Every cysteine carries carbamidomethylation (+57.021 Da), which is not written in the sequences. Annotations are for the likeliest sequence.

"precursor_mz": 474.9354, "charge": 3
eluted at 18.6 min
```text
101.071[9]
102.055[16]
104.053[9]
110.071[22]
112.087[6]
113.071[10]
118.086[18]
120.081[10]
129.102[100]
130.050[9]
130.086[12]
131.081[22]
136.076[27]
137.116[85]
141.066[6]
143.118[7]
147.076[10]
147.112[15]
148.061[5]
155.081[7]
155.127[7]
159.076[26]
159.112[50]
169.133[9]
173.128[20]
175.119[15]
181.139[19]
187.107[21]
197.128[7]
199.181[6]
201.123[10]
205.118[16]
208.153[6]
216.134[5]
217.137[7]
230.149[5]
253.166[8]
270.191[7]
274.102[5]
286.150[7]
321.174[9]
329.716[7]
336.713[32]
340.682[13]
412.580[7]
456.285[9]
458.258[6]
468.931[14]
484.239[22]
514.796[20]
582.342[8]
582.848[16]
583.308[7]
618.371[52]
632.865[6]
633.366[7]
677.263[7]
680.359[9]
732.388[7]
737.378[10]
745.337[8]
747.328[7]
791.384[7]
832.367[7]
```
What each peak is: 129.102: y1-18, 136.076: imm. Y, 159.076: b2, 131.081: a2, 484.239: y4, 147.112: y1, 468.931: precursor-18^3, 340.682: y6^2, 130.086: y1-17, 737.378: y7, 321.174: y3, 680.359: y6, 582.342: y11^2, 583.308: y5, 633.366: y12^2 iso1, 632.865: y12^2, 141.066: b2-18, 216.134: y2-18
Top candidate: GTTKKGIGPVYSSK
How sure: very high, 99%
Elemental formula: C63H107N17O20
Theoretical neutral mass: 1421.7878 Da
Mass error: -2.4 ppm
Bond coverage: 8 of 13
From protein: Adenylosuccinate synthetase isozyme 2 (ADSS2, P30520)
Residues: 160-173
Measured neutral mass: 1421.784 Da
Order not fixed by the main ion series: G1-T2, K4-I7

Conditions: Source species: Homo sapiens. The sample: material: cell lysate; method: SILAC, Q Exactive; silac pair: MCF-10A vs MCF-7. Note that fragmentation was by HCD.